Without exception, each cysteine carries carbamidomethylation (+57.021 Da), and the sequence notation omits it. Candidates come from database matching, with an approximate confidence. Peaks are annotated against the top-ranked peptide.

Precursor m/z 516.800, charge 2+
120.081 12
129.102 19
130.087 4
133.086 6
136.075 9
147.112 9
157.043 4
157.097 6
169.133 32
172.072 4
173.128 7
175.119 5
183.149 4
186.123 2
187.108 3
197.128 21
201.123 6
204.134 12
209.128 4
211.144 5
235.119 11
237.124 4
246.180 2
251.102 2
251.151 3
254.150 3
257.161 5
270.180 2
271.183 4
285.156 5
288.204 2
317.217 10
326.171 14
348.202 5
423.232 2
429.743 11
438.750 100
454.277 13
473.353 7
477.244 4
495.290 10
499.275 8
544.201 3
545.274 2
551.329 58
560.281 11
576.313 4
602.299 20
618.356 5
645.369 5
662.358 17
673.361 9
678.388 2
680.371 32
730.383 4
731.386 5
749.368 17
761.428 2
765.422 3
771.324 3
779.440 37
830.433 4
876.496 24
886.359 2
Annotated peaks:
147.11: y1 +K
204.13: y2 +G
317.22: y3 +I
454.28: y4 +H
551.33: y5 +P
680.37: y6 +E
779.44: y7 +V
876.50: y8 +P
438.75: y8^2
157.10: b1 +[+43.0058]-L
254.15: b2 +P
130.09: y1-NH3
186.12: y2-H2O
187.11: y2-NH3
662.36: y6-H2O
761.43: y7-H2O
429.74: y8-H2O^2
129.10: a1
169.13: int(PV-CO)
197.13: int(PV)
235.12: int(PH)
251.15: int(HI)
326.17: int(PVE)
348.20: int(PHI)
477.24: int(EPHI)
560.28: int(PVEPH)
673.36: int(PVEPHI)
ID: [+43.0058]-LPVEPHIGK (0.45) / [+43.0058]-LPVEPHLGK (0.45)
I/L variants: identical fragment masses.
Observed mass: 1031.585 Da

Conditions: Sample origin: Homo sapiens. Conditions of this sample: run type: fraction series; strain: HEK293; material: cells; fraction: 09. Digestion was done with trypsin. Spectra were acquired by HCD fragmentation.